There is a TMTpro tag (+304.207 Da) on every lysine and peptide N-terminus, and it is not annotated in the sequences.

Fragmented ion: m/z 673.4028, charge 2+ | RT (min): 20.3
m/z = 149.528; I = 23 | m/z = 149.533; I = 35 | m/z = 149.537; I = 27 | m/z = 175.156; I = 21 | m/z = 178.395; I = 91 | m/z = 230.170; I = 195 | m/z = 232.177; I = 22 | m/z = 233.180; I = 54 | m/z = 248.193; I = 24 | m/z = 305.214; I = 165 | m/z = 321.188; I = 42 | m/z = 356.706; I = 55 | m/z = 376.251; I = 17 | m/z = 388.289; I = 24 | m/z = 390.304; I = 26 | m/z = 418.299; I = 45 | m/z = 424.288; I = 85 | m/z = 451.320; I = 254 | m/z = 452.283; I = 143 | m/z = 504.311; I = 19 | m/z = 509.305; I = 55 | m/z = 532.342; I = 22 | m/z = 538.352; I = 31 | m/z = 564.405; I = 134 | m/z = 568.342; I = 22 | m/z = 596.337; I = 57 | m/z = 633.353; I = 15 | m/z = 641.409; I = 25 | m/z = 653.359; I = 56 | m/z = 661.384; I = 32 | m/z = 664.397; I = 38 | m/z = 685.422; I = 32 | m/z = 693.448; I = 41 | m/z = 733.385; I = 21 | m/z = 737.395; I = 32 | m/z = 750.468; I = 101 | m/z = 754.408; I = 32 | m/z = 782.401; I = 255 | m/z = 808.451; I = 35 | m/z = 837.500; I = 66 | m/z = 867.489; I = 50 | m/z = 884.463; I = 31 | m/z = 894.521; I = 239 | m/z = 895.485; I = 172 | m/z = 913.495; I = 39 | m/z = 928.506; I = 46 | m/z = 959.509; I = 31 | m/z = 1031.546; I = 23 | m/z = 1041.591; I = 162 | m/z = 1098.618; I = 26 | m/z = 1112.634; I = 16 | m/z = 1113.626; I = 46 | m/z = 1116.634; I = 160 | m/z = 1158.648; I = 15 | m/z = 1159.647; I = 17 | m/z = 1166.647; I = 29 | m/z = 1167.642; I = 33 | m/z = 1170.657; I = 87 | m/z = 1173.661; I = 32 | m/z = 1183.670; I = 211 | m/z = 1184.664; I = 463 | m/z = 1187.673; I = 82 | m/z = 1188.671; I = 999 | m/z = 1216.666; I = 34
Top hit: FGSGELK - very strong
PTMs: only the fixed ones
Calculated mass: 1344.7898 Da
Precursor error: +0.9 ppm
Share of listed intensity explained: 36%
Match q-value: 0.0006
Source protein: Ribonucleotide reductase inhibitor protein SML1 (SML1, Q04964)
Protein positions: 85-91
Order taken from the database: none
Annotation:
m/z = 149.528; I = 23; annotation = ? | m/z = 149.533; I = 35; annotation = ? | m/z = 149.537; I = 27; annotation = ? | m/z = 175.156; I = 21; annotation = ? | m/z = 178.395; I = 91; annotation = ? | m/z = 230.170; I = 195; annotation = ? | m/z = 232.177; I = 22; annotation = ? | m/z = 233.180; I = 54; annotation = ? | m/z = 248.193; I = 24; annotation = ? | m/z = 305.214; I = 165; annotation = whole tag | m/z = 321.188; I = 42; annotation = ? | m/z = 356.706; I = 55; annotation = ? | m/z = 376.251; I = 17; annotation = ? | m/z = 388.289; I = 24; annotation = ? | m/z = 390.304; I = 26; annotation = ? | m/z = 418.299; I = 45; annotation = ? | m/z = 424.288; I = 85; annotation = a1 | m/z = 451.320; I = 254; annotation = y1 | m/z = 452.283; I = 143; annotation = b1 | m/z = 504.311; I = 19; annotation = ? | m/z = 509.305; I = 55; annotation = b2 | m/z = 532.342; I = 22; annotation = ? | m/z = 538.352; I = 31; annotation = ? | m/z = 564.405; I = 134; annotation = y2 | m/z = 568.342; I = 22; annotation = a3 | m/z = 596.337; I = 57; annotation = b3 | m/z = 633.353; I = 15; annotation = ? | m/z = 641.409; I = 25; annotation = ? | m/z = 653.359; I = 56; annotation = b4 | m/z = 661.384; I = 32; annotation = ? | m/z = 664.397; I = 38; annotation = precursor-H2O(2+) | m/z = 685.422; I = 32; annotation = ? | m/z = 693.448; I = 41; annotation = y3 | m/z = 733.385; I = 21; annotation = ? | m/z = 737.395; I = 32; annotation = ? | m/z = 750.468; I = 101; annotation = y4 | m/z = 754.408; I = 32; annotation = a5 | m/z = 782.401; I = 255; annotation = b5 | m/z = 808.451; I = 35; annotation = ? | m/z = 837.500; I = 66; annotation = y5 | m/z = 867.489; I = 50; annotation = a6 | m/z = 884.463; I = 31; annotation = ? | m/z = 894.521; I = 239; annotation = y6 | m/z = 895.485; I = 172; annotation = b6 | m/z = 913.495; I = 39; annotation = ? | m/z = 928.506; I = 46; annotation = ? | m/z = 959.509; I = 31; annotation = ? | m/z = 1031.546; I = 23; annotation = ? | m/z = 1041.591; I = 162; annotation = ? | m/z = 1098.618; I = 26; annotation = ? | m/z = 1112.634; I = 16; annotation = ? | m/z = 1113.626; I = 46; annotation = ? | m/z = 1116.634; I = 160; annotation = ? | m/z = 1158.648; I = 15; annotation = ? | m/z = 1159.647; I = 17; annotation = ? | m/z = 1166.647; I = 29; annotation = ? | m/z = 1167.642; I = 33; annotation = ? | m/z = 1170.657; I = 87; annotation = ? | m/z = 1173.661; I = 32; annotation = ? | m/z = 1183.670; I = 211; annotation = ? | m/z = 1184.664; I = 463; annotation = ? | m/z = 1187.673; I = 82; annotation = ? | m/z = 1188.671; I = 999; annotation = ? | m/z = 1216.666; I = 34; annotation = ?

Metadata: Taxonomy: Saccharomyces cerevisiae. Sample details: strain: W303; material: cells; genotype: wild type; medium: YEPD (yeast extract, peptone, glucose); method: TMT isobaric labelling. Protein digestion was performed with trypsin. The method of fragmentation was HCD.